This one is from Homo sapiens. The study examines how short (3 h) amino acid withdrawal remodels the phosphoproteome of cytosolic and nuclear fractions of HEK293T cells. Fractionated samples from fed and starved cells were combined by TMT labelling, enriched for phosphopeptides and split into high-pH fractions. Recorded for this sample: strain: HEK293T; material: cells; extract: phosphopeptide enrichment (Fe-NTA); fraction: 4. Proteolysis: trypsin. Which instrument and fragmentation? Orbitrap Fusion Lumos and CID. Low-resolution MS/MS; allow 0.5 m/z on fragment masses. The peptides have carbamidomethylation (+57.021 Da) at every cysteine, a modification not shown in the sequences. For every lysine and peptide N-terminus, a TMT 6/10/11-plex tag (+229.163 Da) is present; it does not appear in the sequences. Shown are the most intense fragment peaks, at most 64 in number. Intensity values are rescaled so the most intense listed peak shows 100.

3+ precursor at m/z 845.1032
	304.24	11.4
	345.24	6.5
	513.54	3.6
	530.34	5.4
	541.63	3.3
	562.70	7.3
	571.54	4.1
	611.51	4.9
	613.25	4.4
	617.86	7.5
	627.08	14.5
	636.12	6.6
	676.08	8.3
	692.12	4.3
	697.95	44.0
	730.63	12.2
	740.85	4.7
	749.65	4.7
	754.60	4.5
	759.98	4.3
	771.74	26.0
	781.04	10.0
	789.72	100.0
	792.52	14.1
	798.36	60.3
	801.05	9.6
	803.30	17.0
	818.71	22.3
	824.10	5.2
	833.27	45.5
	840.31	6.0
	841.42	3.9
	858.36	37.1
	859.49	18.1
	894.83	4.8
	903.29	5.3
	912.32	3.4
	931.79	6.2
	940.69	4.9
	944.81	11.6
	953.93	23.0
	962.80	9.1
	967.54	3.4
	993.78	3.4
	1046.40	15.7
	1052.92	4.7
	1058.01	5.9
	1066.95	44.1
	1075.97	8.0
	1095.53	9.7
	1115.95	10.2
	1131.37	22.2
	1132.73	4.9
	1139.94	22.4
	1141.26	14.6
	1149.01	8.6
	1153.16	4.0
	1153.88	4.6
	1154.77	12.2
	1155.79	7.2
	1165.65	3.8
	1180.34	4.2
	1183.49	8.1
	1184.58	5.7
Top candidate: DKS[Phospho]PVREPIDNLTPEER, probability 98%
Modified residues: phosphorylation on S3
Formula: C100[13C]8H180N27[15N]2O38P
Monoisotopic mass: 2532.2991 Da
Precursor error: -4.5 ppm
Source protein: RNA-binding protein 39 (RBM39, Q14498)
Location: 134-150
Species: Homo sapiens
Precursor neutral mass: 2532.288 Da
Order taken from the database: K2-S3, P4-E7, P8-I9, N11-T13, P14-E15
Fragment matches:
  304.24 y2
  530.34 y4
  858.36 y7
  1183.49 y10
  833.27 y14++
  1095.53 y16++
  730.63 y16+++
  345.24 b1
  676.08 b7++
  781.04 b9++
  1115.95 b15++
  1180.34 b16++
  613.25 y5-H2O
  1046.40 y16-H3PO4++
  697.95 y16-H3PO4+++
  967.54 b5-H3PO4
  562.70 b6-H3PO4++
  627.08 b7-H3PO4++
  789.72 b10-H3PO4++
  903.29 b12-H3PO4++
  953.93 b13-H3PO4++
  1066.95 b15-H3PO4++
  1131.37 b16-H3PO4++
  859.49 y7 M+1
  1184.58 y10 M+1